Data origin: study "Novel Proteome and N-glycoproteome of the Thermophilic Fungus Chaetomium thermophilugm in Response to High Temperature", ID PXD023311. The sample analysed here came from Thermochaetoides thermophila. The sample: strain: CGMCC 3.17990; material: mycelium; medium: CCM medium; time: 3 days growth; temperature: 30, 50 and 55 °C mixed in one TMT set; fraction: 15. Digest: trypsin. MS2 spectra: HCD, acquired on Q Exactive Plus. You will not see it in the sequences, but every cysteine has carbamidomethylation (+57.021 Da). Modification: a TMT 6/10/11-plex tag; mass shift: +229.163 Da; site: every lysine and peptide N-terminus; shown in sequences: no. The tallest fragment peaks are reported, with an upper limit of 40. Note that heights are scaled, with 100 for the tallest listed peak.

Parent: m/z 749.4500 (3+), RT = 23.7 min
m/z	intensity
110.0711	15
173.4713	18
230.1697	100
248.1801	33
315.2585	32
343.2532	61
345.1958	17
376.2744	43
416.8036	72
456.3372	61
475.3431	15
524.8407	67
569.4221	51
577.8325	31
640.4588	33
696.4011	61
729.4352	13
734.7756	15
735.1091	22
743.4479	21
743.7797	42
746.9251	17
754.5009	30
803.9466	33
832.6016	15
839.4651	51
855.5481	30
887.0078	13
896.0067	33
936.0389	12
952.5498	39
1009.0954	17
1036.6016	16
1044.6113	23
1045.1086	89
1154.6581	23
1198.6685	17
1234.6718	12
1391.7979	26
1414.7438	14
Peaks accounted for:
mz,ion
230.1697,cleaved tag
315.2585,a1
343.2532,b1
376.2744,y1
416.8036,y3++
456.3372,b2
475.3431,y2
524.8407,y5++
569.4221,b3
640.4588,b4
696.4011,y8++
743.4479,precursor-H2O+++
743.7797,precursor-NH3+++
746.9251,y9++
754.5009,b5
803.9466,y10++
832.6016,y3
839.4651,y11++
855.5481,b6
887.0078,y12-H2O++
896.0067,y12++
936.0389,b13++
952.5498,y13++
1198.6685,b9
1391.7979,y8
1414.7438,b11
Proposed peptide: ILIANTPMDTDKVK (secure, 99%)
PTMs: only the fixed ones | Monoisotopic mass: 2245.3324 Da | Matched intensity: 74% | Bond coverage: 10 of 13 | From protein: T-complex protein 1 subunit beta (CTHT_0000220, G0RXS5) | Species: Chaetomium thermophilum